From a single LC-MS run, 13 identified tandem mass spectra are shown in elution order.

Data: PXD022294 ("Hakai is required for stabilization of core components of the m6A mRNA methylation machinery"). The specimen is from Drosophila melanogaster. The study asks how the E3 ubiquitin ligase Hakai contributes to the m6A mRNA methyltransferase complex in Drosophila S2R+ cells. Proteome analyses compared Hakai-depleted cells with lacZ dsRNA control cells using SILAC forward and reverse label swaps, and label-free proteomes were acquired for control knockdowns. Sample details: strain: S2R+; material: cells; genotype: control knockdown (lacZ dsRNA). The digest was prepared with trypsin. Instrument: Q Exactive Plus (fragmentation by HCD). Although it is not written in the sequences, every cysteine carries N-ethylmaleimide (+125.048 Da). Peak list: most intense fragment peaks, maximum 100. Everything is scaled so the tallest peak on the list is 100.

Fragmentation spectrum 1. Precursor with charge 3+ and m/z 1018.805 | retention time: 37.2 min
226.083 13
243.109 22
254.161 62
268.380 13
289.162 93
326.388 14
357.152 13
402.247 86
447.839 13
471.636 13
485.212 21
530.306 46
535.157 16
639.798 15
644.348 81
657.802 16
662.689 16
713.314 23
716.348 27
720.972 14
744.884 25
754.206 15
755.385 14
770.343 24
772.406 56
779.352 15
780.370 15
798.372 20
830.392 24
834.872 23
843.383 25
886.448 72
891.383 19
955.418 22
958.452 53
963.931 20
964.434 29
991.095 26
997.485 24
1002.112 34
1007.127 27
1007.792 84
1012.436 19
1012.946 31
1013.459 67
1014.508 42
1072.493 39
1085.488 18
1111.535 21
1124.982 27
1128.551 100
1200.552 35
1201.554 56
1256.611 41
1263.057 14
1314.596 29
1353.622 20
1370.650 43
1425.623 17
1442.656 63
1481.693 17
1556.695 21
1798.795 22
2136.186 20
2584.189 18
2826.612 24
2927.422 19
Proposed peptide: RPGQNYNQNQNQNQNQNQNQNQLNR
Match confidence: very strong
Share of listed intensity explained: 68%
Measured neutral mass: 3053.393 Da
Peak assignments:
243.109	internal QN
254.161	b2
289.162	y2
357.152	internal NQN
402.247	y3
485.212	internal NQNQ
530.306	y4
644.348	y5
657.802	b11²⁺
713.314	b12-NH3²⁺
716.348	b6
755.385	y6-NH3
770.343	b13-NH3²⁺
772.406	y6
798.372	y13-NH3²⁺
830.392	b7
886.448	y7
891.383	b15-NH3²⁺
955.418	b16-NH3²⁺
958.452	b8
963.931	b16²⁺
964.434	b16²⁺ isotope
997.485	y8-NH3
1012.436	b17-NH3²⁺
1012.946	b17-NH3²⁺ isotope
1014.508	y8
1072.493	b9
1111.535	y9-NH3
1128.551	y9
1200.552	b10
1256.611	y10
1263.057	b21²⁺
1314.596	b11
1353.622	y11-NH3
1370.650	y11
1425.623	b12-NH3
1442.656	b12
1481.693	y12-NH3
1556.695	b13
1798.795	b15

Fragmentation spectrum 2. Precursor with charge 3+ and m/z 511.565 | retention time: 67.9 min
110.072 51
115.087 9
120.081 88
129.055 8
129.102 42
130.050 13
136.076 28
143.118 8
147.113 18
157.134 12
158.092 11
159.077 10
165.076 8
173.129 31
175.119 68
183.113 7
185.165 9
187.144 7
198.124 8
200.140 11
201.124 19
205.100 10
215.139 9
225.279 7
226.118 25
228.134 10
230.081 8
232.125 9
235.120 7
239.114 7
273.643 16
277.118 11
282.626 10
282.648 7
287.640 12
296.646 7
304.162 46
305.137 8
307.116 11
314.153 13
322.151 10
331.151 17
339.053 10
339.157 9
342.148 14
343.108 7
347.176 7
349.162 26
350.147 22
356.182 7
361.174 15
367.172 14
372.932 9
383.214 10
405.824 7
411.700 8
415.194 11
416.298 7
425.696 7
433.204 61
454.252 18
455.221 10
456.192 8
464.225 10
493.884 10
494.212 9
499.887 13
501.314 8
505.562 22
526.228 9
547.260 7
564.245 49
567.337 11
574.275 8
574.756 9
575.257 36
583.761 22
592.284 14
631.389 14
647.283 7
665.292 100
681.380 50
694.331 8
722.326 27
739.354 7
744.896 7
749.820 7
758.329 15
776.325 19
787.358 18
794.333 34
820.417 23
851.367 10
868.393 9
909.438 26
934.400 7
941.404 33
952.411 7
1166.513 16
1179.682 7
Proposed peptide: QTHPQFETMEER
Match confidence: very strong
Share of listed intensity explained: 56%
Measured neutral mass: 1531.673 Da
Peak assignments:
110.072	imm H
120.081	imm F
158.092	y1-NH3
175.119	y1
198.124	internal PQ-CO
226.118	internal PQ
235.120	internal HP
239.114	internal TH
277.118	internal FE
282.626	y4²⁺
287.640	b5-H2O²⁺
296.646	b5²⁺
304.162	y2
349.162	b3-H2O
350.147	b3-NH3
361.174	b6-H2O²⁺
367.172	b3
415.194	y3-H2O
425.696	b7-H2O²⁺
433.204	y3
464.225	b4
505.562	precursor-H2O³⁺
526.228	y8-H2O²⁺
564.245	y4
574.275	b5-H2O
574.756	y9-H2O²⁺
575.257	b5-NH3
583.761	y9²⁺
592.284	b5
647.283	y5-H2O
665.292	y5
722.326	b6-NH3
739.354	b6
776.325	y6-H2O
794.333	y6
851.367	b7-NH3
868.393	b7
941.404	y7
952.411	b8-NH3
1166.513	y9

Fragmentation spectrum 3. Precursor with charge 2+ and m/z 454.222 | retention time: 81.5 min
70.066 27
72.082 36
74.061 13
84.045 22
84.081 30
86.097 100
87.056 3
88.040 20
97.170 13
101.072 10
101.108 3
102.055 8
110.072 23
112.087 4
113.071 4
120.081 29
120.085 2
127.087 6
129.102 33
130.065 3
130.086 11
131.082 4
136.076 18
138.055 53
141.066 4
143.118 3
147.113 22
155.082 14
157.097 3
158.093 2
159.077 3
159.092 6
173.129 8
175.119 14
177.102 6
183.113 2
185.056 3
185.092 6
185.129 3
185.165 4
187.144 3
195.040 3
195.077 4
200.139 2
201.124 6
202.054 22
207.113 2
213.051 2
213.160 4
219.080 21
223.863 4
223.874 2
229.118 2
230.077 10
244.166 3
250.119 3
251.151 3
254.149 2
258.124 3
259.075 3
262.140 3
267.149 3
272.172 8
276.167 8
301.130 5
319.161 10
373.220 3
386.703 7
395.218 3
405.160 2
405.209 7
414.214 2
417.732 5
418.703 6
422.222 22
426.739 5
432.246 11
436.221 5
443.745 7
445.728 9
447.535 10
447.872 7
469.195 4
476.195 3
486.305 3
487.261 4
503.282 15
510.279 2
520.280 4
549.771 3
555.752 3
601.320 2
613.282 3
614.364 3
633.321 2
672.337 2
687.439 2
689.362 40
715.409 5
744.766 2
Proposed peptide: AM(ox)WALGDK
Match confidence: very strong
Share of listed intensity explained: 41%
Measured neutral mass: 906.429 Da
Peak assignments:
84.081	imm K-NH3
86.097	imm L/I
88.040	imm D
101.108	imm K
129.102	y1-H2O
130.086	y1-NH3
147.113	y1
155.082	b2-CH4SO
159.092	imm W
219.080	b2
262.140	y2
319.161	y3
386.703	y7-CH4SO²⁺
405.160	b3
418.703	y7²⁺
422.222	precursor-CH4SO²⁺
432.246	y4
476.195	b4
503.282	y5
672.337	y6-NH3
689.362	y6

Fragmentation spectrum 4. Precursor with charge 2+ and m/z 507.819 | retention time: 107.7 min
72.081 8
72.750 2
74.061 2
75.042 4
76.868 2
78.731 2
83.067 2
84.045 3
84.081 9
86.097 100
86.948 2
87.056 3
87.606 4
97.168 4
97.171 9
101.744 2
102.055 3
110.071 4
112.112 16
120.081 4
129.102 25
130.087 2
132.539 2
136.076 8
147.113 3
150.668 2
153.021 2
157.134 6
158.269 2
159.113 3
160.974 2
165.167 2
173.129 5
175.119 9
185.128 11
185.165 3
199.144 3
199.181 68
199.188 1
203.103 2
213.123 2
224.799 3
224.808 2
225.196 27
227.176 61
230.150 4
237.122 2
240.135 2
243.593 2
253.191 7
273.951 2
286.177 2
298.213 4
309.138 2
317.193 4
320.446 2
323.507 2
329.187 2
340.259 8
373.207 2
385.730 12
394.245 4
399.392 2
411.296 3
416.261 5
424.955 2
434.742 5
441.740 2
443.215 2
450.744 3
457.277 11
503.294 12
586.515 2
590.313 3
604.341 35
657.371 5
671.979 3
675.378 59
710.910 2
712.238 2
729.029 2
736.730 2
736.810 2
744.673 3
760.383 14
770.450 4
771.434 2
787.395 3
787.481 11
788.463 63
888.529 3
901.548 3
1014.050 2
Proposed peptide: LLIATSVAAR
Match confidence: very strong
Share of listed intensity explained: 63%
Measured neutral mass: 1013.623 Da
Peak assignments:
72.081	imm V
74.061	imm T
86.097	imm L/I
157.134	internal IA-CO
175.119	y1
185.128	internal IA
199.181	a2
227.176	b2
286.177	internal IAT
298.213	internal LIA
317.193	y3
329.187	y7-H2O²⁺
340.259	b3
373.207	internal IATS
385.730	y8-H2O²⁺
411.296	b4
416.261	y4
503.294	y5
604.341	y6
657.371	y7-H2O
675.378	y7
770.450	y8-H2O
771.434	y8-NH3
788.463	y8
901.548	y9

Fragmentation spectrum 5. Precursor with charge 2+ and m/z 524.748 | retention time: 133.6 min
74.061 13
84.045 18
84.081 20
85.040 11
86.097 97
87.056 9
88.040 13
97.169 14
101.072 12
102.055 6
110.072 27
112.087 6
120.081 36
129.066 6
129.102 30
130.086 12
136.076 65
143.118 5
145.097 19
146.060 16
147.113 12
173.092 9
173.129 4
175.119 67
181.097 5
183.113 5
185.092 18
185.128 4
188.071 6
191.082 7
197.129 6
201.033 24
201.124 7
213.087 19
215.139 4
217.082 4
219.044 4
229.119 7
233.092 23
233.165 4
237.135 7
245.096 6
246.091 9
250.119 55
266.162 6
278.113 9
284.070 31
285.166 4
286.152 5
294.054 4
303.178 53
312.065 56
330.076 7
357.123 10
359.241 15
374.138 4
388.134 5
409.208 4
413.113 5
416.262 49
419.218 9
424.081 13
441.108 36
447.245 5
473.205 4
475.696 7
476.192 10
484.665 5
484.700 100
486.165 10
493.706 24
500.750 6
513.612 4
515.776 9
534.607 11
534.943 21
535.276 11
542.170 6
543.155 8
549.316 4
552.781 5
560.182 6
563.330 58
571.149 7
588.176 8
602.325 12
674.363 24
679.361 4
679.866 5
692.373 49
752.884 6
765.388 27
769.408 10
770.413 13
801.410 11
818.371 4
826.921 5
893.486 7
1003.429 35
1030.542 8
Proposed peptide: CQEFLQR
Match confidence: very strong
Share of listed intensity explained: 31%
Measured neutral mass: 1047.481 Da
Peak assignments:
84.045	imm E-H2O
86.097	imm L/I
101.072	imm Q
102.055	imm E
112.087	imm R-NH3
120.081	imm F
175.119	y1
285.166	y2-H2O
286.152	y2-NH3
303.178	y2
357.123	b2
416.262	y3
486.165	b3
563.330	y4
674.363	y5-H2O
692.373	y5
Further peaks fit a co-eluting peptide: NYPDPM(ox)EVVHKYGADALR (4+), giving b2 278.113, y3 359.241, y6 602.325, y7 765.388, y8 893.486, y9 1030.542

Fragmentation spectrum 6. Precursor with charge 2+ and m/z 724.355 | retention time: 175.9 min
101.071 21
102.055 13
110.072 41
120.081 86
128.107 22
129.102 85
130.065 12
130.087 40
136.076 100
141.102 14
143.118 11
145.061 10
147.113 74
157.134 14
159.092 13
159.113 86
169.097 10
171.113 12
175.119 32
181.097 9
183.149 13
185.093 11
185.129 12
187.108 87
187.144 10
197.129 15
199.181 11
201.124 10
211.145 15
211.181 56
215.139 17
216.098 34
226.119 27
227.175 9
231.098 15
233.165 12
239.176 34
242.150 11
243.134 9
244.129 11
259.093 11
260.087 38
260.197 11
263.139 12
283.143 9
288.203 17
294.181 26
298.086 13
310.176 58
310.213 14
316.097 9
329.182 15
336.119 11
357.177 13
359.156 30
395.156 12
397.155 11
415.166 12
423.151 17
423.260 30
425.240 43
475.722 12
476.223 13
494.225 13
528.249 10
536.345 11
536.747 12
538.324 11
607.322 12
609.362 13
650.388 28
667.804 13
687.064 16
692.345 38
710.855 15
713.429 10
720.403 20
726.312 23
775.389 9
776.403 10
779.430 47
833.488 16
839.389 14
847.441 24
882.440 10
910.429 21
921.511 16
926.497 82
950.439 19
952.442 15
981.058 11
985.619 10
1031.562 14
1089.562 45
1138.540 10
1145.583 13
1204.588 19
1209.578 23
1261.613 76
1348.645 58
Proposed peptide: VSGDYFENLLYK
Match confidence: very strong
Share of listed intensity explained: 52%
Measured neutral mass: 1446.695 Da
Peak assignments:
102.055	imm E
120.081	imm F
129.102	y1-H2O
130.087	y1-NH3
136.076	imm Y
145.061	internal SG
147.113	y1
159.113	a2
169.097	b2-H2O
187.108	b2
199.181	internal LL-CO
226.119	b3-H2O
227.175	internal LL
244.129	b3
260.087	internal SGD
310.176	y2
336.119	internal GDY
357.177	internal ENL
359.156	b4
423.151	internal SGDY
423.260	y3
536.345	y4
650.388	y5
779.430	y6
926.497	y7
1089.562	y8
1138.540	b10
1204.588	y9
1261.613	y10
1348.645	y11

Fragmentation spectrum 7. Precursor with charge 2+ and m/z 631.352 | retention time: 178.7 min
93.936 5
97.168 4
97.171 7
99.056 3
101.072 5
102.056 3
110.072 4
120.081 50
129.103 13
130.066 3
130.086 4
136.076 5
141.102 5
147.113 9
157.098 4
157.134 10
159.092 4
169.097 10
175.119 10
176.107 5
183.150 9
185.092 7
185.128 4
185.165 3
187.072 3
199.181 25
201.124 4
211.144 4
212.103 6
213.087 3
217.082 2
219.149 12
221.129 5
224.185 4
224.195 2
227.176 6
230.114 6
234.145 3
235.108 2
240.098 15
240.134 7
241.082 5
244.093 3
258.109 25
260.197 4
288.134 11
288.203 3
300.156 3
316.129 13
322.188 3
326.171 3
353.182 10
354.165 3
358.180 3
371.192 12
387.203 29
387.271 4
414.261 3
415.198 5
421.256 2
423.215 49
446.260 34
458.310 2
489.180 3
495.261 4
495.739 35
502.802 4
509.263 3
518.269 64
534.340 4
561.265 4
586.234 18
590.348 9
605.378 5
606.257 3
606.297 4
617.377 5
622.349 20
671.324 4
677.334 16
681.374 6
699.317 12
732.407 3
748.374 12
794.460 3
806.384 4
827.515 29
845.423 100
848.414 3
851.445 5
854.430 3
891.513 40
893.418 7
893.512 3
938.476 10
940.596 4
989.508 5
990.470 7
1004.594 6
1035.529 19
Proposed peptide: QEIPIM(ox)IVFR
Match confidence: very strong
Share of listed intensity explained: 31%
Measured neutral mass: 1260.689 Da
Peak assignments:
101.072	a1
102.056	imm E
120.081	imm F
175.119	y1
230.114	a2
240.098	b2-H2O
241.082	b2-NH3
258.109	b2
322.188	y2
353.182	b3-H2O
354.165	b3-NH3
358.180	internal PIM(ox)
371.192	b3
414.261	y7-CH4SO²⁺
421.256	y3
446.260	y7²⁺
502.802	y8²⁺
534.340	y4
617.377	y5-CH4SO
622.349	precursor-H2O²⁺
681.374	y5
794.460	y6
827.515	y7-CH4SO
891.513	y7
940.596	y8-CH4SO
1004.594	y8

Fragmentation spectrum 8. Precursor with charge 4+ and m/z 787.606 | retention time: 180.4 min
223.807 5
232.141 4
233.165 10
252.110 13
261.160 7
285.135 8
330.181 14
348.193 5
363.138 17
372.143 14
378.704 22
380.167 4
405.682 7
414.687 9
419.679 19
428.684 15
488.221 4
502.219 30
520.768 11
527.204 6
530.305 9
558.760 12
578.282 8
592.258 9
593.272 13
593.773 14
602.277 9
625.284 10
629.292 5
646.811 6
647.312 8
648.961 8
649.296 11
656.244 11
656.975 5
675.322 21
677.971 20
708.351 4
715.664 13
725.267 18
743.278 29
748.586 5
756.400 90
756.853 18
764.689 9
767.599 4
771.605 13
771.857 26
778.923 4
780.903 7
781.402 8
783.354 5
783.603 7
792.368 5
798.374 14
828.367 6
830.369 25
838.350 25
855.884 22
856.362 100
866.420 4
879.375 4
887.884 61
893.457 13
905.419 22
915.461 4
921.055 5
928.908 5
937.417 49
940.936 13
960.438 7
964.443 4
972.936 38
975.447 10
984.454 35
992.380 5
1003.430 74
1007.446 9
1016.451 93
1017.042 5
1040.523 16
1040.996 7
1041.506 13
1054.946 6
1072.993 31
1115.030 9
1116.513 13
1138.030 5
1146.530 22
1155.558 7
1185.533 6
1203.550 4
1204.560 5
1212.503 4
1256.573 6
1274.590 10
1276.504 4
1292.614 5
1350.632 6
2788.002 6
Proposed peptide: HNQM(ox)ESIFLSAVDM(ox)YGHDFHPENLQR
Match confidence: very strong
Share of listed intensity explained: 90%
Measured neutral mass: 3146.395 Da
Peak assignments:
233.165	internal IF-CO
252.110	b2
261.160	internal IF
285.135	internal FH
330.181	y5²⁺
348.193	internal SIF
363.138	b3-NH3
372.143	b6²⁺
378.704	y6²⁺
380.167	b3
419.679	b7-H2O²⁺
428.684	b7²⁺
502.219	b8²⁺
520.768	y8²⁺
527.204	b4
530.305	y4
558.760	b9²⁺
578.282	y9²⁺
592.258	y14³⁺
593.272	b10-H2O²⁺
593.773	b10-H2O²⁺ isotope
602.277	b10²⁺
625.284	y15³⁺
646.811	y10²⁺
647.312	y10²⁺ isotope
648.961	y16³⁺
649.296	y16³⁺ isotope
656.244	b5
675.322	y11²⁺
677.971	y17³⁺
715.664	y18³⁺
725.267	b6-H2O
743.278	b6
756.400	y6
756.853	y12²⁺
764.689	y19³⁺
771.605	precursor-CH4SO⁴⁺
771.857	precursor-CH4SO⁴⁺ isotope
783.354	precursor-NH3⁴⁺
783.603	precursor-NH3⁴⁺ isotope
792.368	b7-CH4SO
798.374	y13-CH4SO²⁺
828.367	a7
830.369	y13²⁺
838.350	b7-H2O
855.884	y14-CH4SO²⁺
856.362	b7
879.375	y14-NH3²⁺
887.884	y14²⁺
893.457	y7
905.419	y15-CH4SO²⁺
928.908	y15-NH3²⁺
937.417	y15²⁺
940.936	y16-CH4SO²⁺
972.936	y16²⁺
984.454	y17-CH4SO²⁺
1003.430	b8
1007.446	y17-H2O²⁺
1016.451	y17²⁺
1040.523	y8
1040.996	y18-CH4SO²⁺
1041.506	y18-CH4SO²⁺ isotope
1072.993	y18²⁺
1116.513	b9
1146.530	y19²⁺
1155.558	y9
1185.533	b10-H2O
1203.550	b10
1204.560	b10 isotope
1256.573	b11-H2O
1274.590	b11
1292.614	y10

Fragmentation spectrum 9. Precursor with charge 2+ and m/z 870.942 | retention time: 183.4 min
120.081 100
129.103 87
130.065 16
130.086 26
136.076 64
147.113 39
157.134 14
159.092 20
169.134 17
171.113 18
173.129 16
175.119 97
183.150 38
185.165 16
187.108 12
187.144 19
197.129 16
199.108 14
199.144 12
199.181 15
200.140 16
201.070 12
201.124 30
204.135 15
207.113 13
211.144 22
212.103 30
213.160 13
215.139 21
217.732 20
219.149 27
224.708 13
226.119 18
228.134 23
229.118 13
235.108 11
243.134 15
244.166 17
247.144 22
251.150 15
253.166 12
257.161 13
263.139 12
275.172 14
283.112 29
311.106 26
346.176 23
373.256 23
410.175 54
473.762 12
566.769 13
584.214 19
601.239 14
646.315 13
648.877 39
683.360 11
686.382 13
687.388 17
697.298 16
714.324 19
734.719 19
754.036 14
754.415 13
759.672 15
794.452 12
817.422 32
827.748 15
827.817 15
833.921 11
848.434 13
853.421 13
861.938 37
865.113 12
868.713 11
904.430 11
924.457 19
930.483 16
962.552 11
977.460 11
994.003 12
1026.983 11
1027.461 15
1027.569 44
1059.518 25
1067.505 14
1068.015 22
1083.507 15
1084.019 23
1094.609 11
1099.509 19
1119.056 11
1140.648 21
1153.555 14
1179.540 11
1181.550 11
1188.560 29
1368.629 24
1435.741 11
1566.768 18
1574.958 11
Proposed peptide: CSERLPLPMSEVVR
Match confidence: strong
Share of listed intensity explained: 22%
Measured neutral mass: 1739.869 Da
Peak assignments:
175.119	y1
201.070	a1
257.161	y2-NH3
373.256	y3
584.214	b4-NH3
601.239	b4
648.877	y11²⁺
697.298	b5-NH3
714.324	b5
817.422	y7
861.938	precursor-H2O²⁺
924.457	b7
1027.569	y9
1140.648	y10
1368.629	b11
1566.768	b13

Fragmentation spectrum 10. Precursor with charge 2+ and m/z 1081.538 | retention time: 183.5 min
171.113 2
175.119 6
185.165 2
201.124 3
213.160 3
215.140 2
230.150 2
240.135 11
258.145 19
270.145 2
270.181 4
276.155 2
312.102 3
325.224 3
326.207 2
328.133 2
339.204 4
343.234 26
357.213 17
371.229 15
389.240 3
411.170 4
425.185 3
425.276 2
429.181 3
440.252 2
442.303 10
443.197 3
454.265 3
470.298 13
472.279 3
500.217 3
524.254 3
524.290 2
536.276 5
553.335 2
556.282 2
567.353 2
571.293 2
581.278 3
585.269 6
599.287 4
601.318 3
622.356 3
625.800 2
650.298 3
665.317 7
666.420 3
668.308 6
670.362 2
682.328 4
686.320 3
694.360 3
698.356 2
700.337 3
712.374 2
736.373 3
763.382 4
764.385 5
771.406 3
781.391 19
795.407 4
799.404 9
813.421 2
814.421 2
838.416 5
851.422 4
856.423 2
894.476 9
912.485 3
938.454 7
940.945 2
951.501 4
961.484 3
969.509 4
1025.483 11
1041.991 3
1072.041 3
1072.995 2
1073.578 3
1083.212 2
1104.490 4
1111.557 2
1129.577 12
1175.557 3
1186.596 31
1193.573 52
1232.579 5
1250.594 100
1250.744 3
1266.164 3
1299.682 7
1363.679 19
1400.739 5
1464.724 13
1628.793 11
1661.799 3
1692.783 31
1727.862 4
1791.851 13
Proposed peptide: LSGIVCTIGPASSSVEM(ox)LEK
Match confidence: very strong
Share of listed intensity explained: 80%
Measured neutral mass: 2161.061 Da
Peak assignments:
171.113	internal GI
185.165	internal IV-CO
201.124	b2
213.160	internal IV
215.140	internal TI
230.150	a3
240.135	b3-H2O
258.145	b3
270.181	internal GIV
276.155	y2
328.133	internal VC
339.204	internal IGPA
343.234	a4
357.213	internal SGIV
371.229	b4
389.240	y3
411.170	internal VCT-H2O
425.185	internal CTI-H2O
429.181	internal VCT
442.303	a5
443.197	internal CTI
470.298	b5
472.279	y4-CH4SO
500.217	internal CTIG
536.276	y4
601.318	y5-CH4SO
625.800	y12²⁺
665.317	y5
670.362	a6
698.356	b6
764.385	y6
771.406	a7
781.391	b7-H2O
799.404	b7
851.422	y7
894.476	b8-H2O
912.485	b8
938.454	y8
951.501	b9-H2O
961.484	y9-CH4SO
969.509	b9
1025.483	y9
1129.577	y11-CH4SO
1175.557	y11-H2O
1186.596	y12-CH4SO
1193.573	y11
1232.579	y12-H2O
1250.594	y12
1299.682	y13-CH4SO
1363.679	y13
1464.724	y14
1628.793	y15-CH4SO
1692.783	y15
1727.862	y16-CH4SO
1791.851	y16

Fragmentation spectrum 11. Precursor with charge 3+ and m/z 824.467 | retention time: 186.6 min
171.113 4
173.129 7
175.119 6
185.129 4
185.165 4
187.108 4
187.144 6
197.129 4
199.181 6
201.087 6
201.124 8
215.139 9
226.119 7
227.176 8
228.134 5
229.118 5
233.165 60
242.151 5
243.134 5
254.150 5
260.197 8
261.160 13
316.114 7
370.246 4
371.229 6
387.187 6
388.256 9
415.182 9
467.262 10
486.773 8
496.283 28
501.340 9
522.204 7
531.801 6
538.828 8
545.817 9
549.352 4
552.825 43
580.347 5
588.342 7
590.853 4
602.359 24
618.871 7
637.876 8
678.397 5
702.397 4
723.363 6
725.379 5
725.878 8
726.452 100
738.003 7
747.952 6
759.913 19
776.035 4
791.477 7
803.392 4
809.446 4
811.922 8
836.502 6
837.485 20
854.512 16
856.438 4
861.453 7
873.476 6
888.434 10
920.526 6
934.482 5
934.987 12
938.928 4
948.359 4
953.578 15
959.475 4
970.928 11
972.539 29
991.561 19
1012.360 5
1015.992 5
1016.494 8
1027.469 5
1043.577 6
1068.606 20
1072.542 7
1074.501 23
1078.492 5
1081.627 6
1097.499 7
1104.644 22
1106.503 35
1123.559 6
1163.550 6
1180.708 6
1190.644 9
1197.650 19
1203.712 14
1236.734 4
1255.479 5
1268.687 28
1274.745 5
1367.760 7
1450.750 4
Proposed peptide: GIHKLEIEALVAEDVQPQLQLK
Match confidence: very strong
Share of listed intensity explained: 53%
Measured neutral mass: 2470.379 Da
Peak assignments:
171.113	b2
185.129	internal AL
201.087	internal EA
215.139	internal LE-CO
226.119	internal QP
228.134	internal VQ
242.151	internal QL
243.134	internal LE
260.197	y2
316.114	internal AED
370.246	y3-H2O
371.229	y3-NH3
388.256	y3
415.182	internal VAED
467.262	internal QPQL
496.283	b9²⁺
501.340	y4
549.352	b5
552.825	b10²⁺
580.347	internal PQLQL
602.359	b11²⁺
637.876	b12²⁺
678.397	b6
702.397	b13²⁺
726.452	y6
759.913	b14²⁺
791.477	b7
809.446	b15²⁺
837.485	y7-NH3
854.512	y7
873.476	b16²⁺
920.526	b8
953.578	y8
991.561	b9
1068.606	y9
1104.644	b10
1197.650	y10
1203.712	b11
1268.687	y11
1274.745	b12
1367.760	y12

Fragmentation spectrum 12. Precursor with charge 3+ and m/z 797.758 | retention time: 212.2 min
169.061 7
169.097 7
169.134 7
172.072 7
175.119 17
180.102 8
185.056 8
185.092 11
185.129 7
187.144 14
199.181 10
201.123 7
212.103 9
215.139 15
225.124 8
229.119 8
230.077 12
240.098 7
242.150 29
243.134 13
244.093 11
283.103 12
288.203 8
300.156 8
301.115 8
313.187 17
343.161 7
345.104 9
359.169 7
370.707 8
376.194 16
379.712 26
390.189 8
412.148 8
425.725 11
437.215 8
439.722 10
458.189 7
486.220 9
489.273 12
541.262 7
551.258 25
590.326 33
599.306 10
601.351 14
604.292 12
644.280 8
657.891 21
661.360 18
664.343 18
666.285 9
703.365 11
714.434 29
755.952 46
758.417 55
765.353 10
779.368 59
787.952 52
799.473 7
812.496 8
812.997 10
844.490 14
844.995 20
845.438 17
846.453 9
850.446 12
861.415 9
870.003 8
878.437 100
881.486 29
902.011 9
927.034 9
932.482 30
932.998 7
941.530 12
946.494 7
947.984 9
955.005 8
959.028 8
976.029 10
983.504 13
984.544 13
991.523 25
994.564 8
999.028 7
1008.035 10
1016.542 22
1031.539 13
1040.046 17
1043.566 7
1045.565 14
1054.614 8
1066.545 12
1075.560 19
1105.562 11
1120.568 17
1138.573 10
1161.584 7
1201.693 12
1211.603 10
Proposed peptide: LQALAM(ox)QFVDKVTNLVDVNEK
Match confidence: strong
Share of listed intensity explained: 11%
Measured neutral mass: 2390.252 Da
Peak assignments:
225.124	b2-NH3
242.150	b2
313.187	b3
489.273	y4
604.292	y5
703.365	y6
947.984	y16²⁺
983.504	y17²⁺
1031.539	y9
1040.046	y18²⁺
1043.566	y19-CH4SO²⁺
1075.560	y19²⁺

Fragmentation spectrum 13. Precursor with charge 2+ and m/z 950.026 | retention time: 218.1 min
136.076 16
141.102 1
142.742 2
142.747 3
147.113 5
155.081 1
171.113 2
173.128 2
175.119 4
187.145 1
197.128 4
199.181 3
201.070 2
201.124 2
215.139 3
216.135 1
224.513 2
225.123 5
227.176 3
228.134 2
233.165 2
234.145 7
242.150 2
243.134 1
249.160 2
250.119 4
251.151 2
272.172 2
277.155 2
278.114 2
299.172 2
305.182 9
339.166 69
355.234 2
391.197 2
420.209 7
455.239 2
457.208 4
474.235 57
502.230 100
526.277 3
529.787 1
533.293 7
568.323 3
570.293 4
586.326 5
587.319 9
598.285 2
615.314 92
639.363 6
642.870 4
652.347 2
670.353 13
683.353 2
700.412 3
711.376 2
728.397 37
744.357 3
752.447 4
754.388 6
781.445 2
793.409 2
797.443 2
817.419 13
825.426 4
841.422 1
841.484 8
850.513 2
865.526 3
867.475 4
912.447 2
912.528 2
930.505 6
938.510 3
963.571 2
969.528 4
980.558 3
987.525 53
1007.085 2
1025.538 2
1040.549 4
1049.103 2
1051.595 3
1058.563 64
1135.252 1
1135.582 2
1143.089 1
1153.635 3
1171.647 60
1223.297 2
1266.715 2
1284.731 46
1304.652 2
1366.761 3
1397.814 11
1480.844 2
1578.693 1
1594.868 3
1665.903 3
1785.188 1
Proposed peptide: (pyro)-QLNYLLLAGLFHLDASK
Match confidence: very strong
Share of listed intensity explained: 86%
Measured neutral mass: 1898.037 Da
Peak assignments:
136.076	imm Y
147.113	y1
171.113	internal GL
197.128	a2
199.181	internal LL-CO
216.135	y2-H2O
225.123	b2
227.176	internal LL
228.134	internal LN
234.145	y2
242.150	internal LAG
249.160	internal YL-CO
250.119	internal NY-CO
251.151	internal HL
277.155	internal YL
278.114	internal NY
305.182	y3
339.166	b3
355.234	internal LLAG
391.197	internal LNY
420.209	y4
455.239	internal GLFH
474.235	a4
502.230	b4
529.787	y10²⁺
533.293	y5
586.326	y11²⁺
587.319	a5
598.285	b5-NH3
615.314	b5
642.870	y12²⁺
652.347	y6-H2O
670.353	y6
711.376	b6-NH3
728.397	b6
817.419	y7
841.484	b7
912.528	b8
930.505	y8
987.525	y9
1040.549	y10-H2O
1058.563	y10
1153.635	y11-H2O
1171.647	y11
1266.715	y12-H2O
1284.731	y12
1366.761	b12
1397.814	y13
1594.868	b14
1665.903	b15